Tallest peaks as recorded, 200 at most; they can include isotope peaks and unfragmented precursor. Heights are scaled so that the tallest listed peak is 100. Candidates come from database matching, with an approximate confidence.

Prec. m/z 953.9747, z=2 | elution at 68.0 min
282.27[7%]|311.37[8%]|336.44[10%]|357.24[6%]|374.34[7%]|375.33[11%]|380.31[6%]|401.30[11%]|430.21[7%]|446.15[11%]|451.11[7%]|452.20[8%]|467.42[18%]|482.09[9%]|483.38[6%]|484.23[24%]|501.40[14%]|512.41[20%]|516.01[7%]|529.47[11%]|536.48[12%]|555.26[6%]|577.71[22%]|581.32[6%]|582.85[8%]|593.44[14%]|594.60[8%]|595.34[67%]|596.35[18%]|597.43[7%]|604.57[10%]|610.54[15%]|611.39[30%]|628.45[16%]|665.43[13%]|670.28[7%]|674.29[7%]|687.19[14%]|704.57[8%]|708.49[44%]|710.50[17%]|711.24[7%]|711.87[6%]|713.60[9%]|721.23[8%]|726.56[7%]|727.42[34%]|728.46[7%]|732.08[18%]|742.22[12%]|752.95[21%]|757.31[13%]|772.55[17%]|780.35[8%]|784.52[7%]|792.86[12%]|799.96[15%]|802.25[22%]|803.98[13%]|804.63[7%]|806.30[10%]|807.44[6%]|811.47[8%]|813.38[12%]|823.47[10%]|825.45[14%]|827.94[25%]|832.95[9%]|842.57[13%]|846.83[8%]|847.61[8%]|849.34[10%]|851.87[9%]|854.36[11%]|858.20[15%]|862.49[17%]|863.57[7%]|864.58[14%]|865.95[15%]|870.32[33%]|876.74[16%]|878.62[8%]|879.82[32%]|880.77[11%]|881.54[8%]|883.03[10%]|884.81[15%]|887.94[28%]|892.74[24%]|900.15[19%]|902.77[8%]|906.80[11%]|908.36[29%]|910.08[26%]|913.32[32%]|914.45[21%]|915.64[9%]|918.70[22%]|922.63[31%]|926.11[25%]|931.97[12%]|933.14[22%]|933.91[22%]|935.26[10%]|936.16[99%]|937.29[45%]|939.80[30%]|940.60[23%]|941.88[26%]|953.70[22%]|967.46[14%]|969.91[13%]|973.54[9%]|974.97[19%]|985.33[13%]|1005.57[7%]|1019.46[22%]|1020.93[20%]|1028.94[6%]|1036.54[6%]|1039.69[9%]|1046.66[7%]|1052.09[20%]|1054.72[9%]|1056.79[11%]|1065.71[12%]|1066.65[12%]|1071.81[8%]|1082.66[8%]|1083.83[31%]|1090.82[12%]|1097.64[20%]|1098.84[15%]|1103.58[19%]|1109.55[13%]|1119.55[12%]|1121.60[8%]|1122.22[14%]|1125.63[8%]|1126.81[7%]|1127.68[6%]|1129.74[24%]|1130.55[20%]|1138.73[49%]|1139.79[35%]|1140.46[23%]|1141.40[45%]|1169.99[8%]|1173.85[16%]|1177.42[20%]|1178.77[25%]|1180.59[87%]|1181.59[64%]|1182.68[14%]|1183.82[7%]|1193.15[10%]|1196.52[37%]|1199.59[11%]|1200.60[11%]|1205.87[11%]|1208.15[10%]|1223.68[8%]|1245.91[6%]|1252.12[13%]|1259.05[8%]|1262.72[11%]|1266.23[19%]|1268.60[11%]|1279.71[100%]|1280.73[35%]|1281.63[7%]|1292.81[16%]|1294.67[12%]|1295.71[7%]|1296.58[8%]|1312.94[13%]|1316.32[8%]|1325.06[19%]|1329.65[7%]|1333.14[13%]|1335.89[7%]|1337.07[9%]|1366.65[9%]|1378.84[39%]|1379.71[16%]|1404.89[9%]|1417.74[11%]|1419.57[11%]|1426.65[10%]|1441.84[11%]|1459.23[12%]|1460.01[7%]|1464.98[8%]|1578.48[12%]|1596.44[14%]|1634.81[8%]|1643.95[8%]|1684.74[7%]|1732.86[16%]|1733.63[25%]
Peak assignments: 595.34 y4, 708.49 y5, 1065.71 y8, 1180.59 y9, 1279.71 y10, 1378.84 y11, 628.45 b6, 727.42 b7, 842.57 b8, 1199.59 b11, 1441.84 b13, 1732.86 b15, 611.39 b6-17, 710.50 b7-17, 825.45 b8-17, 1082.66 b10-18, 1294.67 b12-18, 596.35 y4 isotope, 728.46 b7 isotope, 1181.59 y9 isotope, 1280.73 y10 isotope, 1379.71 y11 isotope
Interpretation: VDNSLVVDEEVIEQYR (confidence 0.99)
Molecular formula: C82H131N21O31
Monoisotopic mass: 1905.9320 Da
Cleavages seen: 8 of 15
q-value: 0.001
Protein match: D-proline reductase (Dithiol) proprotein PrdA (prdA, A0A9P3YR60)
Organism: Clostridioides difficile
Precursor neutral mass: 1905.935 Da
Stretches of unproven order: V1-L5, E9-V11, Q14-Y15

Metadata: Organism: Clostridioides difficile 050-P50-2011. Recorded for this sample: material: cells (cytoplasmic proteome); genotype: wild type; treatment: low iron; dose: 0.2 µM iron; time: exponential growth phase; medium: Clostridium difficile minimal medium (CDMM). Proteins were proteolysed with trypsin. Acquisition details: instrument LTQ Orbitrap Elite, fragmentation CID. Low-resolution MS/MS; allow 0.5 m/z on fragment masses.